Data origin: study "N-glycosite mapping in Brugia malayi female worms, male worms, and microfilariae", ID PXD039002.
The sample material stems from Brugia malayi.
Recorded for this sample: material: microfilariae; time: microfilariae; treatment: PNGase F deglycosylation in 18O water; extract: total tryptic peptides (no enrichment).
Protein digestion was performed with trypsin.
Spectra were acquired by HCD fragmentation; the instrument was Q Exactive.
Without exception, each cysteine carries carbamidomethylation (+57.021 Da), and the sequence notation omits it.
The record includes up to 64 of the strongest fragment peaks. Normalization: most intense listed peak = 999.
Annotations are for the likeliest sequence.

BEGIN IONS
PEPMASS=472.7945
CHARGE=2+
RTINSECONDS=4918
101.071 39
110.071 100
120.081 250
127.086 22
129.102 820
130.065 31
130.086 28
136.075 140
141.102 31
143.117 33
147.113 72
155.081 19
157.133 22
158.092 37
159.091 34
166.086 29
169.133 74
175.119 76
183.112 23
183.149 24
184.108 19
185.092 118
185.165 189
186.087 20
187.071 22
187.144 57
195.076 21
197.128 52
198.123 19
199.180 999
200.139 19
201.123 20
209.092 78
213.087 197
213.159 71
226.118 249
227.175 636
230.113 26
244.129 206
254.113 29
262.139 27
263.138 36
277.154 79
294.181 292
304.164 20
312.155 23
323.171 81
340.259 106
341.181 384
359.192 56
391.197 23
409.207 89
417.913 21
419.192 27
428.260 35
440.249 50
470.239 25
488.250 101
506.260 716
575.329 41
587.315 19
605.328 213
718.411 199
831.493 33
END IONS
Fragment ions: 166.086 = y1 | 294.181 = y2 | 409.207 = y3 | 506.260 = y4 | 605.328 = y5 | 718.411 = y6 | 831.493 = y7 | 227.175 = b2 | 340.259 = b3 | 277.154 = y2-NH3 | 391.197 = y3-H2O | 488.250 = y4-H2O | 587.315 = y5-H2O | 199.180 = a2 | 169.133 = int. VP-CO | 185.092 = int. PD-CO | 185.165 = int. IV-CO | 197.128 = int. VP | 213.087 = int. PD | 213.159 = int. IV | 244.129 = int. DK | 312.155 = int. VPD | 341.181 = int. PDK | 440.249 = int. VPDK | 120.081 = imm(F)
First choice: LLIVPDKF [99%]
Molecular formula: C47H77N9O11
Calculated mass: 943.5743 Da
Mass error: +0.2 ppm
Cleavages seen: 7 of 7
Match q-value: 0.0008
Organism: Brugia malayi
Observed mass: 943.574 Da
Stretches of unproven order: none